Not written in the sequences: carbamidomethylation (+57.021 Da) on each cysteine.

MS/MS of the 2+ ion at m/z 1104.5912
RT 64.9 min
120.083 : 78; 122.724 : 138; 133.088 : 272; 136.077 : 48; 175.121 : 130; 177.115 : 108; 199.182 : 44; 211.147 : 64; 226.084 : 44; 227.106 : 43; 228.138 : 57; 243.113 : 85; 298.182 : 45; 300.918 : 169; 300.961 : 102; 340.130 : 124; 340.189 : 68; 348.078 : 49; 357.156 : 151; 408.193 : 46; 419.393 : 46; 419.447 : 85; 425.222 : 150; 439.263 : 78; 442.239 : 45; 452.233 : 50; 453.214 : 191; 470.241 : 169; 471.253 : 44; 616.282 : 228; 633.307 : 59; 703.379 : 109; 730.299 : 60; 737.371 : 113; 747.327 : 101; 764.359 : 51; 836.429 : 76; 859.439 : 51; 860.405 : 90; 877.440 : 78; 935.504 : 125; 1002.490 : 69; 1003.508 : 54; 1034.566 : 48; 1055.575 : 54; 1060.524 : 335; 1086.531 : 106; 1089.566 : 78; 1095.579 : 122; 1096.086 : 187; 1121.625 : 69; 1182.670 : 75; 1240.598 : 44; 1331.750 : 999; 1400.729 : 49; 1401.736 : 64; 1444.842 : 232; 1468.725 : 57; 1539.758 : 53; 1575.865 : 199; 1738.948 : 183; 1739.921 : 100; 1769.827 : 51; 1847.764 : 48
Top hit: QNNIYMLPLSVVVGNEVYR
Chance of being right: 99%
Other contenders: nothing close
Monoisotopic mass: 2207.1409 Da
Mass error: +12.2 ppm
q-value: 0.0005
Measured neutral mass: 2207.168 Da
Peaks accounted for:
136.08,Imm-Y
175.12,y1
211.15,internal LP
226.08,b2-NH3
228.14,internal NI
243.11,b2
298.18,internal PLS
340.13,b3-NH3
357.16,b3
452.23,b4-H2O
453.21,b4-NH3
470.24,b4
616.28,b5-NH3
633.31,b5
737.37,y6
747.33,b6-NH3
764.36,b6
836.43,y7
859.44,b7-H2O
860.41,b7-NH3
877.44,b7
935.50,y8
1034.57,y9
1095.58,precursor-H2O++
1096.09,precursor-NH3++
1121.63,y10
1331.75,y12
1444.84,y13
1575.87,y14
1738.95,y15

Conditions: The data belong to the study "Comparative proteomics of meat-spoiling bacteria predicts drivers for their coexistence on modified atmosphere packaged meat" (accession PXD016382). Sample details: material: bacterial cells; medium: meat simulation medium; time: exponential growth phase. The proteins underwent trypsin digestion. Tandem mass spectra were obtained on Q Exactive HF-X by means of HCD fragmentation.